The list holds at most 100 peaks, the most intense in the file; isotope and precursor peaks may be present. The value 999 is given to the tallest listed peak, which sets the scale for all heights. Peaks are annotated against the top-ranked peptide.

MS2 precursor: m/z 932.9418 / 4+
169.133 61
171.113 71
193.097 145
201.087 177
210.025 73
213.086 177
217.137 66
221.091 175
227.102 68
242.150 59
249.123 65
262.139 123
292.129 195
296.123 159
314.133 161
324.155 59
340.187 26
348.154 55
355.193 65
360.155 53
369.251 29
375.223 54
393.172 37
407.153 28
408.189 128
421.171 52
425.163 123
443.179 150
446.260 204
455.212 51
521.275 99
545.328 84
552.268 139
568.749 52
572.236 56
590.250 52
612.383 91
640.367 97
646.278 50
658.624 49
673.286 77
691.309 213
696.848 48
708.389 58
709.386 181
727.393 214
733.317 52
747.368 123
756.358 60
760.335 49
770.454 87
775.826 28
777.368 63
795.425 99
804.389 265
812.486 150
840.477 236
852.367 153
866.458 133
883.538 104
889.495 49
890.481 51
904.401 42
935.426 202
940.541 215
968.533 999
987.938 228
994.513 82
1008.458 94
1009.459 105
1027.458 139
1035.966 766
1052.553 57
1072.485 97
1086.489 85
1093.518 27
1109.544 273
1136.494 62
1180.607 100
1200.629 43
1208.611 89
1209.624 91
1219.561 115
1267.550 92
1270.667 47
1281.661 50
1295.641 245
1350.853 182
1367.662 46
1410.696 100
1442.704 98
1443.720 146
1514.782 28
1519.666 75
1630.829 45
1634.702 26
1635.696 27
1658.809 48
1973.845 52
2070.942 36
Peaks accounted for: y3 (408.189) | y4 (521.275) | y6 (747.368) | y7 (804.389) | y8 (935.426) | y9 (1072.485) | y10 (1219.561) | y13 (1519.666) | y13^2 (760.335) | y14 (1634.702) | y17 (1973.845) | y17^3 (658.624) | y18 (2070.942) | y18^2 (1035.966) | y19^2 (1086.489) | b5 (640.367) | b6 (727.393) | b7 (840.477) | b8 (968.533) | b10 (1180.607) | b11 (1281.661) | b12 (1410.696) | b14 (1658.809) | y18-NH3^2 (1027.458) | b6-H2O (709.386) | b6-H2O^2 (355.193) | b12-H2O^2 (696.848) | a8 (940.541) | a14 (1630.829) | PDT-H2O internal (296.123) | PDT internal (314.133) | PPE internal (324.155) | PEL internal (340.187) | PDTE internal (443.179) | PELD internal (455.212) | PPELD internal (552.268) | y14 M+1 (1635.696)
Interpretation: RPC(+57.02)ILSIQPDTEFTPPELDANDFHMGPELC(+57.02)TK (99%)
Precursor error: +1.6 ppm | Intensity explained: 48% | Cleavages seen: 19 of 31 | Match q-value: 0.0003 | Taxon: Salmo salar | Measured neutral mass: 3727.738 Da | Order not fixed by the main ion series: R1-L5, P9-D10, P16-L18, A20-D22, P27-E28, C30-K32
Probably co-isolated: GYAEFSVDQASYVALDK, charge 2, m/z 931.94; its peaks: b2 (221.091) | y2 (262.139) | b3 (292.129) | y3 (375.223) | b4 (421.171) | y4 (446.260) | y5 (545.328) | y6 (708.389) | y7 (795.425) | y8 (866.458) | y9 (994.513) | y10 (1109.544) | y11 (1208.611) | y12 (1295.641)

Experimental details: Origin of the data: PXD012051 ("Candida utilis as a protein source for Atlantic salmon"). Organism: Salmo salar. Experimental condition: material: blood plasma. Digested with trypsin. The instrument in this experiment was Q Exactive.